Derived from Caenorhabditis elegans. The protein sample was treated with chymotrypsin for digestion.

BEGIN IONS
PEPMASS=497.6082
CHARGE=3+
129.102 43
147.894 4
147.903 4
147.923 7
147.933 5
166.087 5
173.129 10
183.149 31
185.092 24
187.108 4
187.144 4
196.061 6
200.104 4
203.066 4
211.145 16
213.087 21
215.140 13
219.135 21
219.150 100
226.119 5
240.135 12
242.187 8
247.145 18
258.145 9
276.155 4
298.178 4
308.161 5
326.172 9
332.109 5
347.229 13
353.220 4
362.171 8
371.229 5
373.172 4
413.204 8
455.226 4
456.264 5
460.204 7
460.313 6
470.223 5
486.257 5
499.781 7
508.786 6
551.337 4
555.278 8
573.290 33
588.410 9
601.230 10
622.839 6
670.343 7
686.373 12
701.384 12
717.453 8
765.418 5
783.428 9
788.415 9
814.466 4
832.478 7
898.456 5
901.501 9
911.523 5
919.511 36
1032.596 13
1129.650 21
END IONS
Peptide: FVDPLSDEKIKSL
Reliability: very high
Modified residues: none; Molecular formula: C68H111N15O22; Mass error: -0.0 ppm; Cleavages seen: 10 of 12; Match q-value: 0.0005; Measured neutral mass: 1489.803 Da
What each peak is: 219.14 = y2, 219.15 = a2, 247.15 = b2, 298.18 = internal-PLS, 326.17 = internal-DPL, 332.11 = internal-SDE, 347.23 = y3, 353.22 = internal-EKI-H2O, 362.17 = b3, 371.23 = internal-EKI, 373.17 = internal-DEK, 413.20 = internal-DPLS, 460.20 = internal-SDEK, 460.31 = y4, 486.26 = internal-DEKI, 588.41 = y5, 622.84 = y11 2+, 670.34 = internal-PLSDEK, 717.45 = y6, 814.47 = y7-H2O, 832.48 = y7, 901.50 = y8-H2O, 919.51 = y8, 1032.60 = y9, 1129.65 = y10